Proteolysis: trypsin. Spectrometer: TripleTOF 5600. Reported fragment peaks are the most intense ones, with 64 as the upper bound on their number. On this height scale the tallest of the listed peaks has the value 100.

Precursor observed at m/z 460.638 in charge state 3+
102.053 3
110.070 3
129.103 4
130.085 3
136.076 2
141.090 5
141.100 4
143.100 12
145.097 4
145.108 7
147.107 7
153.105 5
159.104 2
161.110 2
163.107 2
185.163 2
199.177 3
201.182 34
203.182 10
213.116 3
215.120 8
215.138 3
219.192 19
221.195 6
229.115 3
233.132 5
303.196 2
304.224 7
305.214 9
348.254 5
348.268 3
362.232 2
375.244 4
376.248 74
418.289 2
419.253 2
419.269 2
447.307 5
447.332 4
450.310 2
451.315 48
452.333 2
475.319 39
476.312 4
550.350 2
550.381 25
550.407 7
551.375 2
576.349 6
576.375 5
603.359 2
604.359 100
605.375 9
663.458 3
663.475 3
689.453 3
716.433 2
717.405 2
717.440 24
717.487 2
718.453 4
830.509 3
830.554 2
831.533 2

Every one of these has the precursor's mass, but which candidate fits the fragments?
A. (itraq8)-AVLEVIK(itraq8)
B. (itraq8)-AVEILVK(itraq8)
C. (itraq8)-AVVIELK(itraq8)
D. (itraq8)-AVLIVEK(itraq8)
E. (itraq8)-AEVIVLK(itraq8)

The answer is B. Per candidate, the matched b and y ions number 5 for A, 7 for B, 3 for C, 3 for D and 5 for E.

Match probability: 95%
Ions assigned: 102.05 (Imm-E) | 305.21 (tag ion) | 348.25 (a1) | 376.25 (b1) | 451.32 (y1) | 475.32 (b2) | 550.38 (y2) | 576.38 (a3) | 604.36 (b3) | 663.48 (y3) | 717.44 (b4)